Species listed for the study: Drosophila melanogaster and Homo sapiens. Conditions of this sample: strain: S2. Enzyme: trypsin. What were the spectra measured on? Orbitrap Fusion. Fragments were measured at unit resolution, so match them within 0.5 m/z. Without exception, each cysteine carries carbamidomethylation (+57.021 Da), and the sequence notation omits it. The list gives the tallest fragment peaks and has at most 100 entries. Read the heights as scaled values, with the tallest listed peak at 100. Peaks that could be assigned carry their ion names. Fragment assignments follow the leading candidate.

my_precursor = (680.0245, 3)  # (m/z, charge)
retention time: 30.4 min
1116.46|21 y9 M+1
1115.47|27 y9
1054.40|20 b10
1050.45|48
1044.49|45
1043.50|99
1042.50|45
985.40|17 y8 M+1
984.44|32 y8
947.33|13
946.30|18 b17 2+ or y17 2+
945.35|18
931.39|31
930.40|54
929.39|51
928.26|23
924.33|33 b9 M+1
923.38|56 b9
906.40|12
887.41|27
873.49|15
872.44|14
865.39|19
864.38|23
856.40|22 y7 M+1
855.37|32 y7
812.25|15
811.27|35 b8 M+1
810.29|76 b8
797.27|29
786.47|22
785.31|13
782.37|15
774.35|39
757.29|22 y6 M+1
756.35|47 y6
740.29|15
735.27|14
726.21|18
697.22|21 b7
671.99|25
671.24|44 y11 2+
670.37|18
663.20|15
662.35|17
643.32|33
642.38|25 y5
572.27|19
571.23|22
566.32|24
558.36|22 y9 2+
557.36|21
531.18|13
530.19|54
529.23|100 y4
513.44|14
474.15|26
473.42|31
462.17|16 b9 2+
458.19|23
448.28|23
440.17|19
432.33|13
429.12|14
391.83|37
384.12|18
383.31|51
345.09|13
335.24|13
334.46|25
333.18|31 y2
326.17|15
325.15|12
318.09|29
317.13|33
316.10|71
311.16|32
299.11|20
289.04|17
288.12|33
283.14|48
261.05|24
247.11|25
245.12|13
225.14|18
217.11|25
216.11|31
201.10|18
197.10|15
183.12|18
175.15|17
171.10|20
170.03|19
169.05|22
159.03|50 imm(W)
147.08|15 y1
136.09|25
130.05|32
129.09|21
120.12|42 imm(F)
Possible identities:
1. FGGPHSNILMEVNLPVWK	0.99
Modifications: none
Formula: C95H144N24O24S
Theoretical neutral mass: 2037.0506 Da
Mass error: +0.5 ppm
Share of listed intensity explained: 30%
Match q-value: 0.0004
Precursor neutral mass: 2037.052 Da